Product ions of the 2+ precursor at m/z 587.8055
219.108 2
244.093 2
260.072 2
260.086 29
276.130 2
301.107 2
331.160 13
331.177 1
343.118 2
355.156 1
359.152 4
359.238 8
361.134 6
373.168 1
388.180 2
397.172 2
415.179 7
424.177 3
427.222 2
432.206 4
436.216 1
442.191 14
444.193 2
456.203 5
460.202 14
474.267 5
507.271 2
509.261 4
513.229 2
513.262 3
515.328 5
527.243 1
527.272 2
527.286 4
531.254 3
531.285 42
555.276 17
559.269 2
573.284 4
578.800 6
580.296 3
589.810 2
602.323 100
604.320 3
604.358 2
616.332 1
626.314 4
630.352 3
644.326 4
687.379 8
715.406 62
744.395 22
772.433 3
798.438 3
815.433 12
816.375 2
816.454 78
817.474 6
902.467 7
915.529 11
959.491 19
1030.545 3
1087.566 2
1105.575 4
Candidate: SGDVTIAGDALR [high, 99%]
Molecular formula: C48H83N15O19 | Theoretical neutral mass: 1173.5990 Da | Error: -2.1 ppm | Explained intensity: 73% | Backbone bonds with an ion: 9 of 11 | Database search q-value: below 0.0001 | Source protein: DUF2125 domain-containing protein (CCNA_02304, A0A0H3CBR5) | Taxon: Caulobacter vibrioides | Observed mass: 1173.596 Da | Termini: one end was not made by the enzyme
What each peak is:
244.093  int. AGD
260.086  b3
331.160  a4
359.152  b4
359.238  y3
373.168  int. GDVT
432.206  a5
442.191  b5-H2O
460.202  b5
474.267  y4
507.271  y10-NH3++
531.285  y5
555.276  b6-H2O
573.284  b6
578.800  precursor-H2O++
602.323  y6
626.314  b7-H2O
644.326  b7
715.406  y7
798.438  y8-H2O
816.375  b9
816.454  y8
915.529  y9
1030.545  y10
1087.566  y11

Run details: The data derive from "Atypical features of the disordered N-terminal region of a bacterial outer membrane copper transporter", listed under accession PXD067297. The sample analysed here came from Caulobacter vibrioides NA1000. Conditions of this sample: strain: NA1000; medium: PYE. Proteolysis: trypsin. The mass spectrometer was timsTOF Pro.